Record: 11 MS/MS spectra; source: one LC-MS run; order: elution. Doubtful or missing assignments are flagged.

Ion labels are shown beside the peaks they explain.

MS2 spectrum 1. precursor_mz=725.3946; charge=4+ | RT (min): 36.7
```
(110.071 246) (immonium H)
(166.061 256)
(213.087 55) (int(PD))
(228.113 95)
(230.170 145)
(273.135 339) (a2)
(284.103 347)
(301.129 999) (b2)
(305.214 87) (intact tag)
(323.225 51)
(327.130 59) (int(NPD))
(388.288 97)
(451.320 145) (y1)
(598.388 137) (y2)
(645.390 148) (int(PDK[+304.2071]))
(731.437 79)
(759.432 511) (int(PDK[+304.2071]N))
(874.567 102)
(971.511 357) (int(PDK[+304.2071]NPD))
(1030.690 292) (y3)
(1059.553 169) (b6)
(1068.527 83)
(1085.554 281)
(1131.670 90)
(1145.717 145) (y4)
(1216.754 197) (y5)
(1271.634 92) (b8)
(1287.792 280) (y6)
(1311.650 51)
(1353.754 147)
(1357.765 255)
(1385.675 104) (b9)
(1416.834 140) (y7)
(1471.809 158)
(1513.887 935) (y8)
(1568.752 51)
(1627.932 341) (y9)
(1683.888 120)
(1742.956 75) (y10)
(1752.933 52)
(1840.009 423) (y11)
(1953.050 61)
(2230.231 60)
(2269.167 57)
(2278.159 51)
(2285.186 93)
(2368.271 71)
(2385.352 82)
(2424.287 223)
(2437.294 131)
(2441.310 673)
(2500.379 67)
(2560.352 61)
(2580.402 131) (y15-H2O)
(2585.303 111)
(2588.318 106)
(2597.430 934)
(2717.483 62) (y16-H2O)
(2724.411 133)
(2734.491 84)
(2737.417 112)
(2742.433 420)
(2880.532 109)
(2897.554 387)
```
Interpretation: YHPDK[+304.2071]NPDNPEAADK[+304.2071]FK[+304.2071]
Match confidence: secure, 99%
Not ruled out: none found
Error: -0.0 ppm
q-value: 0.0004
Species: Rattus norvegicus
Residues the ladder does not order: Y1-H2, P3-N6

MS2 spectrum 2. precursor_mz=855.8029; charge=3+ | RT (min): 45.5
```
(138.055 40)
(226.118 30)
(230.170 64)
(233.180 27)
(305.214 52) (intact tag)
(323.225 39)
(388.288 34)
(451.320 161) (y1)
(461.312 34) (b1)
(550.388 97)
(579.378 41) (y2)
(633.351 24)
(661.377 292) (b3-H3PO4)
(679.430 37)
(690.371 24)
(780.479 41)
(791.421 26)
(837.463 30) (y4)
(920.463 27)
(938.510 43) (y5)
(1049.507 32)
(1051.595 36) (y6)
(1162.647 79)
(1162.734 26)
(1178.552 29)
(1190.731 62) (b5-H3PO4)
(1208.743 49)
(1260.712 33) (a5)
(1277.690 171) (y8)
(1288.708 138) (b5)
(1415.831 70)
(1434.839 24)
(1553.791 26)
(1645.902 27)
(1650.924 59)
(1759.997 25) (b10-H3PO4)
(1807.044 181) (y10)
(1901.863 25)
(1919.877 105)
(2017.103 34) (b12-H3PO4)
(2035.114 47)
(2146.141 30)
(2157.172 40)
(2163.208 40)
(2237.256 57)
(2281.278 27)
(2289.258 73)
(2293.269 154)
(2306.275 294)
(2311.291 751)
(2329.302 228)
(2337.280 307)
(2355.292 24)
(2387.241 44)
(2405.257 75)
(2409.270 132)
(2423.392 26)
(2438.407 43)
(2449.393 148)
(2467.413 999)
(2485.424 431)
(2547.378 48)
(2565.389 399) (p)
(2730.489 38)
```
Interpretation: [+304.2071]-RMS[+79.9663]PK[+304.2071]PELTEEQK[+304.2071]
Match confidence: secure, 98%
Not ruled out: none found
Error: +0.5 ppm
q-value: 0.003
Species: Rattus norvegicus
Residues the ladder does not order: M2-S3, P4-K5, P6-E7

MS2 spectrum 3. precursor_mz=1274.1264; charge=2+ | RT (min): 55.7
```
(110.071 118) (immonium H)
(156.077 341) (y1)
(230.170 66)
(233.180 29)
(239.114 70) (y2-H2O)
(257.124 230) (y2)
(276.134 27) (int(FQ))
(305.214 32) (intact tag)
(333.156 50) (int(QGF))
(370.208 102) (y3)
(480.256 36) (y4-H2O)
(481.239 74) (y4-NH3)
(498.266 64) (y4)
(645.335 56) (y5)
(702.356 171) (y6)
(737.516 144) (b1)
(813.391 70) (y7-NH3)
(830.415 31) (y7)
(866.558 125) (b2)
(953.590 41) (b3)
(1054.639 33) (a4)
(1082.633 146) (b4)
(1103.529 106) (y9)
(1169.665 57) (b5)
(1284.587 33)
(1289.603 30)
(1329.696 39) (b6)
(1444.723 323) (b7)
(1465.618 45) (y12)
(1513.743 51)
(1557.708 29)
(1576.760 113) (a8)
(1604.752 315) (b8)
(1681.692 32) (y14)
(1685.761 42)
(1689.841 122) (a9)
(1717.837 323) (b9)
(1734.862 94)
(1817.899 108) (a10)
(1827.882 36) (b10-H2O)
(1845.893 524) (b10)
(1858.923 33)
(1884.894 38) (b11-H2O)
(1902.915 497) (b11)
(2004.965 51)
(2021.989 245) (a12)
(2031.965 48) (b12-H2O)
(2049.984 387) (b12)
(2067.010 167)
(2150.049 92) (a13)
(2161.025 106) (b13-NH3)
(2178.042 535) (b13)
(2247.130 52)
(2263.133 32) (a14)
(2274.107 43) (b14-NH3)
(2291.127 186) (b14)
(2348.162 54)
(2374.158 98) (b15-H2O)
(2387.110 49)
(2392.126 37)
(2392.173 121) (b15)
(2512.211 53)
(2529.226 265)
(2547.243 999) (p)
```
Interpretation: [+304.2071]-K[+304.2071]ESESC[+57.0215]DC[+57.0215]LQGFQLTH
Match confidence: secure, 99%
Not ruled out: none found
Error: -0.3 ppm
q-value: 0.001
Residues the ladder does not order: none

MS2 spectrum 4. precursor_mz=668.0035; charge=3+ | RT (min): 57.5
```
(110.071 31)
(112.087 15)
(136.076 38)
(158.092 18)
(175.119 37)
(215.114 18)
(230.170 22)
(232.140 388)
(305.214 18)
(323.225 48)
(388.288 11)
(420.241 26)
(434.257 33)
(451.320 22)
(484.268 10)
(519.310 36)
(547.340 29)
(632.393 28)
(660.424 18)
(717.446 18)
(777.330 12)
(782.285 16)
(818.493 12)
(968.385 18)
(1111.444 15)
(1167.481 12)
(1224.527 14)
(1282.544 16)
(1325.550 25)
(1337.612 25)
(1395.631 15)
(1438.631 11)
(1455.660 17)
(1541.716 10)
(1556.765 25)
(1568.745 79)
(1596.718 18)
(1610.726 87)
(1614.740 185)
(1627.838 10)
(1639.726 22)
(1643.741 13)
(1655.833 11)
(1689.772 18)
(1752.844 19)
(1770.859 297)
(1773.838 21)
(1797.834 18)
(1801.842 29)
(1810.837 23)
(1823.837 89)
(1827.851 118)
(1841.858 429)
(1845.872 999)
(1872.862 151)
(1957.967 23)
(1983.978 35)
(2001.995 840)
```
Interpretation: no confident match

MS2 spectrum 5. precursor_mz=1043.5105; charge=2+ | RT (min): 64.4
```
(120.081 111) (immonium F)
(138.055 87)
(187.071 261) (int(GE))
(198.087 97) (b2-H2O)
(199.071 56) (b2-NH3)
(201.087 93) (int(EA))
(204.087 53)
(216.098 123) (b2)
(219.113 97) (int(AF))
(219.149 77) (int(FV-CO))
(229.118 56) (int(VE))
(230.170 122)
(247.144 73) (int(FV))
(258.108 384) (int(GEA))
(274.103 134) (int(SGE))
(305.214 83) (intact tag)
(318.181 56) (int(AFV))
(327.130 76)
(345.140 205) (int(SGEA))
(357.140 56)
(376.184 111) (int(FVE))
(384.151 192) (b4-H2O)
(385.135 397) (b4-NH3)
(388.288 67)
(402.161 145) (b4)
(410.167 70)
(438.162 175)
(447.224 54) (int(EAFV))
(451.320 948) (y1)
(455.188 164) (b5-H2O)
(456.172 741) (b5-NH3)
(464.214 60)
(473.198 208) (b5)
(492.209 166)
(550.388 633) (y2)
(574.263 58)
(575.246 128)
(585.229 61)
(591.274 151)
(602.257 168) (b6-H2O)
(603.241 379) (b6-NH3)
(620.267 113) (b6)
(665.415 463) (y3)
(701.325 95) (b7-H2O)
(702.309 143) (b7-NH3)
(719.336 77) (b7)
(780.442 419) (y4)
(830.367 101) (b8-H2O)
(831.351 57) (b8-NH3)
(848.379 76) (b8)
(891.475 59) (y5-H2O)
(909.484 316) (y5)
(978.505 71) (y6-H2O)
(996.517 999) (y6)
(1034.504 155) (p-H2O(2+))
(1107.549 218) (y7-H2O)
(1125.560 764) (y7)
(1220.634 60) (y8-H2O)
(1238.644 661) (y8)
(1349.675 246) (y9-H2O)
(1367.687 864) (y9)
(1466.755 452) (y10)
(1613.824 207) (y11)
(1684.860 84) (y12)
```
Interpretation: QSGEAFVELESEDDVK[+304.2071]
Match confidence: probable, 95%
Not ruled out: none found
Error: -0.5 ppm
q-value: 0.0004
Species: Rattus norvegicus
Residues the ladder does not order: Q1-S2, G3-E4

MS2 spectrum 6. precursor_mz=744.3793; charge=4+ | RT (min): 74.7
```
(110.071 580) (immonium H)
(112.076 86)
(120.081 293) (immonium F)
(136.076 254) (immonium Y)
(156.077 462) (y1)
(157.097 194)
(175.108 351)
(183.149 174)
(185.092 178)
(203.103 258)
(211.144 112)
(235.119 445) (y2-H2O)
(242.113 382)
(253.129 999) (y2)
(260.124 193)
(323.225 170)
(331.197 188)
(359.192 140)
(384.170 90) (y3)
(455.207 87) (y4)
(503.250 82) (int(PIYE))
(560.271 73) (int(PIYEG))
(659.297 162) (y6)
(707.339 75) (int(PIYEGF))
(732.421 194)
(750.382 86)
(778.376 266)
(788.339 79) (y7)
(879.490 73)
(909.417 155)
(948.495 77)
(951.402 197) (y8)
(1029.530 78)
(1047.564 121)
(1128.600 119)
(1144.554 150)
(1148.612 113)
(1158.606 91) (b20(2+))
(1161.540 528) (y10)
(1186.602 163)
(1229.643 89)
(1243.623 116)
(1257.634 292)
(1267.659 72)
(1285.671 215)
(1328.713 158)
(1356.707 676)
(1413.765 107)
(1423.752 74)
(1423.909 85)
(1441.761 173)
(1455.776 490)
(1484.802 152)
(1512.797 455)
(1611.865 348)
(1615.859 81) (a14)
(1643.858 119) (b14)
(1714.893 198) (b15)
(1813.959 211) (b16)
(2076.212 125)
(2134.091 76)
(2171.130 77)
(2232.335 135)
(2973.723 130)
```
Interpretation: [+304.2071]-TTGVVLDSGDGVTHAVPIYEGFAMPH
Match confidence: probable, 90%
Not ruled out: none found
Error: +0.5 ppm
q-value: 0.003
Residues the ladder does not order: T1-H14, P17-I18, G21-F22

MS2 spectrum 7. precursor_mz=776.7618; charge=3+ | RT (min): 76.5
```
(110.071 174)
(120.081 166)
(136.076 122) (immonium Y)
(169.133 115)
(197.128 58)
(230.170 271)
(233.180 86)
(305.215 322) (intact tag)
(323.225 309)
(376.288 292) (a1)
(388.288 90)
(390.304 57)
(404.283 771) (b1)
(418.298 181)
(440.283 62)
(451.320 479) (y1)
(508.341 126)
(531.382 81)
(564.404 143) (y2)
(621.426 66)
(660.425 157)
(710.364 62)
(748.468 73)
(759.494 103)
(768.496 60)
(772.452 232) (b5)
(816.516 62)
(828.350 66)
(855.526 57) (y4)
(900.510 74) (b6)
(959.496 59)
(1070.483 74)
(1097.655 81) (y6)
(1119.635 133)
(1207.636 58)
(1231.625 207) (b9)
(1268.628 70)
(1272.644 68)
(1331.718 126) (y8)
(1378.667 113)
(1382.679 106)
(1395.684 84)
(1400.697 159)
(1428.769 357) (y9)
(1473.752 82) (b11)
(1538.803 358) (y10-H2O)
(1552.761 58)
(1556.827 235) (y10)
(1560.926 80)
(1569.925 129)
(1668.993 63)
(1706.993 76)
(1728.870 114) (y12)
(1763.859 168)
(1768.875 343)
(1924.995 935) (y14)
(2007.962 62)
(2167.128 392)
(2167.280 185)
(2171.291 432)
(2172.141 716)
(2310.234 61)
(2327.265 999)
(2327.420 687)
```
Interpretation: [+304.2071]-VPVGDQPPDIEYQIK[+304.2071] with a sodium ion in place of a proton (+21.982 Da) (unlocalised)
Match confidence: probable, 90%
Not ruled out: none found
Species: Rattus norvegicus

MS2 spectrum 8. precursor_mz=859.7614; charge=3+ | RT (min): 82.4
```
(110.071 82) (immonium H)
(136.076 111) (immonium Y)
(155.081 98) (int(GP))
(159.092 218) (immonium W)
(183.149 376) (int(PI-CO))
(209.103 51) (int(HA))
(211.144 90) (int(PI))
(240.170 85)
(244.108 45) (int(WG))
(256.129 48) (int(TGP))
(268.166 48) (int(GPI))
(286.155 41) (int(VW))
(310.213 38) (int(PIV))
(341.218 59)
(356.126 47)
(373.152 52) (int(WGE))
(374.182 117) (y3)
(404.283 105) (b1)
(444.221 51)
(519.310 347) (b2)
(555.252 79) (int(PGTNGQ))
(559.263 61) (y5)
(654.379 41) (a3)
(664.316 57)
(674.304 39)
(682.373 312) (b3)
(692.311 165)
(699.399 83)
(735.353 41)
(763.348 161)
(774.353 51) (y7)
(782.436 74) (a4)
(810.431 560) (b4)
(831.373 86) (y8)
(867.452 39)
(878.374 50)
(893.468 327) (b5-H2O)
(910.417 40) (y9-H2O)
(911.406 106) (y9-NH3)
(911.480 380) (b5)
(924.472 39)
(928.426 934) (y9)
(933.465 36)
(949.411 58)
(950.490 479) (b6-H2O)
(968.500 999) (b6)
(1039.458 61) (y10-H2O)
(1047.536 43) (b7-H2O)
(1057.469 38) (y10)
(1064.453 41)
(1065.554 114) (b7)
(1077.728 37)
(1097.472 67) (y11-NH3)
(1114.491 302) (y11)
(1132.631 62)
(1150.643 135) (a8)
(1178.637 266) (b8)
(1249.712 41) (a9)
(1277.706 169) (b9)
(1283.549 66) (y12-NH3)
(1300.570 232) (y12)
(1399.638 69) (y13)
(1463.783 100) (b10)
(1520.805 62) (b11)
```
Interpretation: [+304.2071]-VDYQTGPIVWGEPGTNGQHAF
Match confidence: secure, 99%
Not ruled out: none found
Error: +0.1 ppm
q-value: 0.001
Species: Rattus norvegicus
Residues the ladder does not order: T15-N16, G17-Q18, H19-F21

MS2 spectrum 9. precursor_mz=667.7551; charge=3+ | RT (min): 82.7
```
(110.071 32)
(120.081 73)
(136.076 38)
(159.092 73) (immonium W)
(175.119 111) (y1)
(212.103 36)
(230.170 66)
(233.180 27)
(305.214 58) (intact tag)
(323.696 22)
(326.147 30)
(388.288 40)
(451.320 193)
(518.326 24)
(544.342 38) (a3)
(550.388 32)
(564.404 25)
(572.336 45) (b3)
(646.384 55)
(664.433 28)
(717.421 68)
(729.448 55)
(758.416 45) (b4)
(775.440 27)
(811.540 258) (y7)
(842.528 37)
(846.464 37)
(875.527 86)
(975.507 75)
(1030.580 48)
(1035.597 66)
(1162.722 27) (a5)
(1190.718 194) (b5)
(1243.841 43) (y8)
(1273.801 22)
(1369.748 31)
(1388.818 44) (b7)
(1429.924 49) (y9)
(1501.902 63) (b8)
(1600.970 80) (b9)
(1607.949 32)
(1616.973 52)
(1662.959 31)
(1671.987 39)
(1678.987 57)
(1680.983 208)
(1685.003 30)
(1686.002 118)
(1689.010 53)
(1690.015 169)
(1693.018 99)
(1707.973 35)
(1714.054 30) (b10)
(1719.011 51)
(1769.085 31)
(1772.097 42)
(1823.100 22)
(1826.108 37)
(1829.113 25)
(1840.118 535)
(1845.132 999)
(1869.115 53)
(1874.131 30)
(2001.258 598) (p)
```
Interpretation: [+304.2071]-D[-18.0106]GIWK[+304.2071]PTLVILR
Match confidence: probable, 85%
Not ruled out: none found
Error: +0.1 ppm
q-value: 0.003
Species: Rattus norvegicus
Residues the ladder does not order: D1-I3, P6-T7

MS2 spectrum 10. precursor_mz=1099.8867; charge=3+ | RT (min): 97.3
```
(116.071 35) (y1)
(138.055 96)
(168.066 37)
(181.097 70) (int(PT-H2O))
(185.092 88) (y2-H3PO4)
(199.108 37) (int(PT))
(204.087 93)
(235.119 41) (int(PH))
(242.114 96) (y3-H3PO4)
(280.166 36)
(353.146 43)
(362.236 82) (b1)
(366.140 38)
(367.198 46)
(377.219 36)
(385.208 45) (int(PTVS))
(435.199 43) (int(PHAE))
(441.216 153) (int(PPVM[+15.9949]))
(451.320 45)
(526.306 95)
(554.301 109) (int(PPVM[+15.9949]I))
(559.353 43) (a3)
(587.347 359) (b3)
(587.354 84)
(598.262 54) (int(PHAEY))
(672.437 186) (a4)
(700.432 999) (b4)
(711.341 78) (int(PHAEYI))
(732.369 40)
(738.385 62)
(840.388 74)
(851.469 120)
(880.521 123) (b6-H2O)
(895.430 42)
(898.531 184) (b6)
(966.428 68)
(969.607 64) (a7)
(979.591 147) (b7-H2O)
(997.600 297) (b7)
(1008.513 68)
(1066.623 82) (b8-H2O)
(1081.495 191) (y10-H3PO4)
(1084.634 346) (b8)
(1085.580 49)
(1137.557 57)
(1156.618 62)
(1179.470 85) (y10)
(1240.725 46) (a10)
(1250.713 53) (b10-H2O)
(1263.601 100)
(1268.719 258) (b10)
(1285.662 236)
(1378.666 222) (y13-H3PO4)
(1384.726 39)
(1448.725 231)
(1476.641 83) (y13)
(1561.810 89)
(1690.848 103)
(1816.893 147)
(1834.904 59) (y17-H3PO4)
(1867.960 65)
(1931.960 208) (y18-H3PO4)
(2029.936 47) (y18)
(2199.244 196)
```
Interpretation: [+304.2071]-GPQLPTVSPSPPVM[+15.9949]IPTVPHAEYIEGS[+79.9663]P
Match confidence: favoured, 75%
Not ruled out: [+304.2071]-GPQLPTVSPSPP[+15.9949]VMIPTVPHAEYIEGS[+79.9663]P (outside chance, 5%)

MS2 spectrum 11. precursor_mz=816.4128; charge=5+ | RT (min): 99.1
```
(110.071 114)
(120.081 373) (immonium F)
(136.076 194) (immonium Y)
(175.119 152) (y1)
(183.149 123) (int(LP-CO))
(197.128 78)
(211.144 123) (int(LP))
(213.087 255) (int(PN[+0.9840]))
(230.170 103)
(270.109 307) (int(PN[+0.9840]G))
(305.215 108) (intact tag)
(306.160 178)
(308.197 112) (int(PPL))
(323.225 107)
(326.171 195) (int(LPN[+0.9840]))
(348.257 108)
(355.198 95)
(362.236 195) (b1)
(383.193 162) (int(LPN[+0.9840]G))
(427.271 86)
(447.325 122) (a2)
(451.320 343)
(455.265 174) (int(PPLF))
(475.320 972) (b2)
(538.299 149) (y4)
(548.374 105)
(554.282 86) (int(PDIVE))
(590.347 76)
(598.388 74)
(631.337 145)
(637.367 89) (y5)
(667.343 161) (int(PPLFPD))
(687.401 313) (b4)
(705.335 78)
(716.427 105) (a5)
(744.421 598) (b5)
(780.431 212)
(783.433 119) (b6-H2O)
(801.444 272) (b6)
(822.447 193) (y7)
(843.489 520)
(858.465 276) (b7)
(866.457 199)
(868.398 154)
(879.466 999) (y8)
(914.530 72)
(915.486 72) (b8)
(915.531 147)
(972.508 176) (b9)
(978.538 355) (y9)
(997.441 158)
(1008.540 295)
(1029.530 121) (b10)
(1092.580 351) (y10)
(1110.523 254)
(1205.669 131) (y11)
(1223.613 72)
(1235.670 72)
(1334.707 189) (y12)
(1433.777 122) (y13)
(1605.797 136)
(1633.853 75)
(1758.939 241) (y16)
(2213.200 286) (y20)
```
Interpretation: [+304.2071]-GLPN[+0.9840]GGGGGGGSGSSSSSAEPPLFPDIVELNVGGQVYVTR
Match confidence: probable, 95%
Not ruled out: none found
Error: +0.6 ppm
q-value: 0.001
Species: Rattus norvegicus
Residues the ladder does not order: P3-N4, G11-E20, P21-F24, P25-I27, G34-Q35, Y37-T39

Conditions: Organism: Rattus norvegicus. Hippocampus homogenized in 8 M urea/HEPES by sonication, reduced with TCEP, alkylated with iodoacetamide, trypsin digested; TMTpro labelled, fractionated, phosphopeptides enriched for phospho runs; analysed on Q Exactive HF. Digest: trypsin. Instrument | Q Exactive HF.